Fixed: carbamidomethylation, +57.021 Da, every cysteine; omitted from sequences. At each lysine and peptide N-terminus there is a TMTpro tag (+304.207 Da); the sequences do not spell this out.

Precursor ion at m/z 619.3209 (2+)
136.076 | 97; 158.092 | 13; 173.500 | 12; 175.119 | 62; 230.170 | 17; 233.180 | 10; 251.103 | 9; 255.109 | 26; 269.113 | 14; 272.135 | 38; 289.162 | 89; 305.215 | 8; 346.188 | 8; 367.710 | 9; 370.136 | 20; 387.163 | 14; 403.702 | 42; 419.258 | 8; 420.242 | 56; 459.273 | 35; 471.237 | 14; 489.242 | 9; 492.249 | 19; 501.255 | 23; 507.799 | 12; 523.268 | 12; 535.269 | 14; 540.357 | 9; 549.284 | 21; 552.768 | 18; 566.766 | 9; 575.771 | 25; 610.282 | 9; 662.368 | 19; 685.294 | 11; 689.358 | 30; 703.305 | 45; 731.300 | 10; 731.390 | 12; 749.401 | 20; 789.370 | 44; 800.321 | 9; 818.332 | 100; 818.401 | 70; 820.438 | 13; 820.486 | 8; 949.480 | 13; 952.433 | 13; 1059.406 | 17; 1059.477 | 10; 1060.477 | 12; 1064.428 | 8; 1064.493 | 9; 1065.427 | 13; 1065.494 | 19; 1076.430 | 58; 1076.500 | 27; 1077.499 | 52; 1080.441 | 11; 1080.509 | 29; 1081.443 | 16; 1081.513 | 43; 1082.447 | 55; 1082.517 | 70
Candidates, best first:
  DEVTAENR (firm)
Calculated monoisotopic mass: 1236.6271 Da
Backbone bonds with an ion: 6 of 7
Precursor neutral mass: 1236.627 Da
Matched peaks: 158.092: y1-17, 175.119: y1, 272.135: y2-17, 289.162: y2, 305.215: intact tag, 420.242: b1, 489.242: y4, 549.284: b2, 689.358: y6, 731.390: b4-18, 749.401: b4, 818.401: y7, 820.438: b5, 949.480: b6

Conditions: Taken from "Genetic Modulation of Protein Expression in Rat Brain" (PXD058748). The origin of the sample is Rattus norvegicus. The sample: material: whole brain. The digestion used trypsin. Fragmentation: HCD; instrument: Orbitrap Fusion.